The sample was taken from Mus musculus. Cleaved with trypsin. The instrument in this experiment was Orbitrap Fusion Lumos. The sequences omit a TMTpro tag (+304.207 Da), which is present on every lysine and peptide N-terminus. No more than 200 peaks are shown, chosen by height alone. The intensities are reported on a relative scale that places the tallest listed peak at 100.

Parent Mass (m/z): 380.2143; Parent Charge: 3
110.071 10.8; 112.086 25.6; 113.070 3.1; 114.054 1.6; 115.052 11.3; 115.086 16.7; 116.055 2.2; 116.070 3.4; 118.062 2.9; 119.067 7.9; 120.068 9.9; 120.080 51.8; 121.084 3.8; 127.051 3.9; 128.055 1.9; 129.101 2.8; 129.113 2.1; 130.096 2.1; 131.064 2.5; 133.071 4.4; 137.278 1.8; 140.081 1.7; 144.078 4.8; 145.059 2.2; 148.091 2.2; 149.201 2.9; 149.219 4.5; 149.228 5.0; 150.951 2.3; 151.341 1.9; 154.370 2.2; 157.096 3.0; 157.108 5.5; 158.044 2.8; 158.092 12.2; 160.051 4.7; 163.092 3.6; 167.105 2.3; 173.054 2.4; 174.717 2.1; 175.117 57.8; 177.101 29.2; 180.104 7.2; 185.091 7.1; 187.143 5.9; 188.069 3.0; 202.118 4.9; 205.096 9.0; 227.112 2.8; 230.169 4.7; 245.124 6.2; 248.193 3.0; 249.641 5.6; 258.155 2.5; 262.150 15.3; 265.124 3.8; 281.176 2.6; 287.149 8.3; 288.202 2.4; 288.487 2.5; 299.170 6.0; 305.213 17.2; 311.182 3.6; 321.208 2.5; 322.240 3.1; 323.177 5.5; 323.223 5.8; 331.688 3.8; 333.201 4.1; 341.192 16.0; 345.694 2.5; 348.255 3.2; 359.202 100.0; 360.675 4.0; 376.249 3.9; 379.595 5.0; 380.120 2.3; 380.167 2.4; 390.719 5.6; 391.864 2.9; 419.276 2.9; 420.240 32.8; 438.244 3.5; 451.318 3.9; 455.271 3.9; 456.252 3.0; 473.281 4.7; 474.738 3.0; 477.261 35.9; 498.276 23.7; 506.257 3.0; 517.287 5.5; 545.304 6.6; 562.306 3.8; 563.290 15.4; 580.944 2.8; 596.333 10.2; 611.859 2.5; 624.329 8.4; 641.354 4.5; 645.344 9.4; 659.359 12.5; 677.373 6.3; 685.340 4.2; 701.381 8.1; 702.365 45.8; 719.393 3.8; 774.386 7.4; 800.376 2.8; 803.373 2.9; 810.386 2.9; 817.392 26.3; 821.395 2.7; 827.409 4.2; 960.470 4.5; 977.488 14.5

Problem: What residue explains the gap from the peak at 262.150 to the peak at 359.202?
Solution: The gap equals 97.052 and corresponds to proline (P), which has a residue mass of 97.053.

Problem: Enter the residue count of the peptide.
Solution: It has 7 residues.

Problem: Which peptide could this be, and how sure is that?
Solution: DGFRPSR
ID confidence: 0.99

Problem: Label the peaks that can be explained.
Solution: 359.202 = y3 | 175.117 = y1 | 120.080 = imm F | 702.365 = y6-NH3 | 477.261 = b2 | 420.240 = b1 | 177.101 = internal GF-CO | 112.086 = imm R-NH3 | 498.276 = y4-NH3 | 305.213 = whole tag | 341.192 = y3-H2O | 262.150 = y2 | 158.092 = y1-NH3 | 596.333 = a3 | 645.344 = y5-NH3 | 205.096 = internal GF | 624.329 = b3 | 701.381 = y6-H2O | 180.104 = y3 2+ | 185.091 = internal PS | 245.124 = y2-NH3 | 249.641 = y4-NH3 2+ | 390.719 = b4 2+ | 323.177 = y5-NH3 2+ | 157.108 = y1-H2O | 121.084 = imm F iso1 | 331.688 = y5 2+ | 719.393 = y6 | 157.096 = internal PS-CO | 258.155 = y4 2+ | 129.113 = imm R